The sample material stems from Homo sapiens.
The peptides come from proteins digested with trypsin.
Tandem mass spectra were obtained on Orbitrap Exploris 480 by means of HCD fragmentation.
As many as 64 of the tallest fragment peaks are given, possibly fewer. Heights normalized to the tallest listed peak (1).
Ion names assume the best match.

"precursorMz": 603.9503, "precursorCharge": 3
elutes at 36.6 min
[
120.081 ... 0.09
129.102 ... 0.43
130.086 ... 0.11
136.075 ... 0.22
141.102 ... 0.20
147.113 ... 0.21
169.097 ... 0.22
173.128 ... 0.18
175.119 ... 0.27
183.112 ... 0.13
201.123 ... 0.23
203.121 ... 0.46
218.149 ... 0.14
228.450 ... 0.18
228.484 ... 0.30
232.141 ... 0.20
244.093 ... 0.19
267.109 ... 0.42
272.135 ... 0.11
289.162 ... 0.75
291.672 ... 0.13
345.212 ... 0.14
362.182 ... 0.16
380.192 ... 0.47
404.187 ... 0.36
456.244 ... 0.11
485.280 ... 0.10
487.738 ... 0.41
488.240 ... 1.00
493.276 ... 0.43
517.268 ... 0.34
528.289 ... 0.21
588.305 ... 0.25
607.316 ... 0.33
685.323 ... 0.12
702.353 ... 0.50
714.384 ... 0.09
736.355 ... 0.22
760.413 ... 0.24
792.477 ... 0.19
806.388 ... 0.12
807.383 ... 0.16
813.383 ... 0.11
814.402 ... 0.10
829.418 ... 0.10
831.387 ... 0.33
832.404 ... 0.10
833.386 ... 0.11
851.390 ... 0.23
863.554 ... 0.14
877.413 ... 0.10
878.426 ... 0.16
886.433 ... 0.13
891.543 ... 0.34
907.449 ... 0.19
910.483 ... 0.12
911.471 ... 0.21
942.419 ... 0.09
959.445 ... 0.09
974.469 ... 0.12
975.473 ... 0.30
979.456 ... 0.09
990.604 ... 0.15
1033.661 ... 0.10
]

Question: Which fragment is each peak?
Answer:
175.119	y1
289.162	y2
404.187	y3
517.268	y4
588.305	y5
702.353	y6
831.387	y7
959.445	y8
267.109	b2
380.192	b3
493.276	b4
607.316	b5
736.355	b6
851.390	b7
979.456	b8
272.135	y2-NH3
685.323	y6-NH3
813.383	y7-H2O
942.419	y8-NH3
362.182	b3-H2O
833.386	b7-H2O

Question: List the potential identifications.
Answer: HEIINEDQENAIDNR
Conf.: 0.99

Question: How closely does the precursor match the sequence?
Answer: The computed m/z is 603.9502; the error is therefore +0.1 ppm.